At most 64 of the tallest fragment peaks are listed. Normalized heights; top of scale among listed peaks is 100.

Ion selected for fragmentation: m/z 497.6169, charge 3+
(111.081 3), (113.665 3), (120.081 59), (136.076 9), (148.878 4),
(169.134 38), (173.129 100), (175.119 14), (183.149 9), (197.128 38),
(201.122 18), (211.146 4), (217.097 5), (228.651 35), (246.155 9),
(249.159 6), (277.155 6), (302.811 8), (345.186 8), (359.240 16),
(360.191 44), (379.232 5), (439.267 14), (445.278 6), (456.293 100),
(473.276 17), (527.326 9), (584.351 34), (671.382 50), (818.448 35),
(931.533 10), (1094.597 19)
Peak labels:
* 120.081 = imm F
* 136.076 = imm Y
* 169.134 = PV-CO internal
* 173.129 = a2
* 175.119 = y1
* 197.128 = PV internal
* 201.122 = b2
* 228.651 = y4 2+
* 246.155 = y2
* 249.159 = YI-CO internal
* 277.155 = YI internal
* 359.240 = y3
* 360.191 = PVY internal
* 379.232 = b4-H2O
* 439.267 = y4-NH3
* 456.293 = y4
* 473.276 = LPVY internal
* 527.326 = y5
* 584.351 = y6
* 671.382 = y7
* 818.448 = y8
* 931.533 = y9
* 1094.597 = y10
Possible identities:
#1 SLPVYIFSGAPLAR, 99%
Formula: C71H111N17O18
Theoretical neutral mass: 1489.8293 Da
Explained intensity: 93%
Backbone bonds with an ion: 11 of 13
Neutral mass: 1489.829 Da

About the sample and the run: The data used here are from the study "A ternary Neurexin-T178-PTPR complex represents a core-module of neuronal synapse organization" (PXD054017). The study covers Mus musculus and Rattus norvegicus. The sample: genotype: T178B knockdown (shRNA); treatment: affinity purification with anti-PTPRS; method: Q Exactive HF-X, HCD top25. Proteolysis: trypsin.